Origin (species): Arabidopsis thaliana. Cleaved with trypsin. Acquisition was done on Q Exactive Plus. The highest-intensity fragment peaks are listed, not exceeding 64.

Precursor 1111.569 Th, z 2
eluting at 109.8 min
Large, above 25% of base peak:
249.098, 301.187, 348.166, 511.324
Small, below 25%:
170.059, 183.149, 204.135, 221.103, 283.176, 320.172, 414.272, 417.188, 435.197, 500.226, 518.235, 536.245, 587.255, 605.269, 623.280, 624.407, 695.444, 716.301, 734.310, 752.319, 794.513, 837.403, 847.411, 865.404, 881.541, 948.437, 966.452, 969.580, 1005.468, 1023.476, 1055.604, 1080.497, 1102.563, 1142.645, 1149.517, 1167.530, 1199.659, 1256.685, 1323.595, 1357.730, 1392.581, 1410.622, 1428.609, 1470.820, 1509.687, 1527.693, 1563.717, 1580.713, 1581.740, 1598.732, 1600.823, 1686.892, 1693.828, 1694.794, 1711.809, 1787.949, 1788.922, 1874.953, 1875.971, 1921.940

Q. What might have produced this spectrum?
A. [-17.0265]-QHVSTSELTGGSSSSVALPLPGK
Probability correct: 99%

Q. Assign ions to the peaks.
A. 204.135 [y2]; 221.103 [a2]; 249.098 [b2]; 283.176 [y3-18]; 301.187 [y3]; 320.172 [a3]; 348.166 [b3]; 414.272 [y4]; 417.188 [b4-18]; 435.197 [b4]; 511.324 [y5]; 518.235 [b5-18]; 536.245 [b5]; 605.269 [b6-18]; 623.280 [b6]; 624.407 [y6]; 695.444 [y7]; 734.310 [b7-18]; 752.319 [b7]; 794.513 [y8]; 865.404 [b8]; 881.541 [y9]; 948.437 [b9-18]; 966.452 [b9]; 1005.468 [b10-18]; 1023.476 [b10]; 1055.604 [y11]; 1080.497 [b11]; 1102.563 [precursor-18^2]; 1142.645 [y12]; 1149.517 [b12-18]; 1167.530 [b12]; 1199.659 [y13]; 1256.685 [y14]; 1323.595 [b14-18]; 1357.730 [y15]; 1410.622 [b15-18]; 1428.609 [b15]; 1470.820 [y16]; 1509.687 [b16-18]; 1527.693 [b16]; 1580.713 [b17-18]; 1598.732 [b17]; 1686.892 [y18]; 1694.794 [b18-17]; 1711.809 [b18]; 1787.949 [y19]; 1874.953 [y20]; 1875.971 [y20 M+1]; 1921.940 [b20]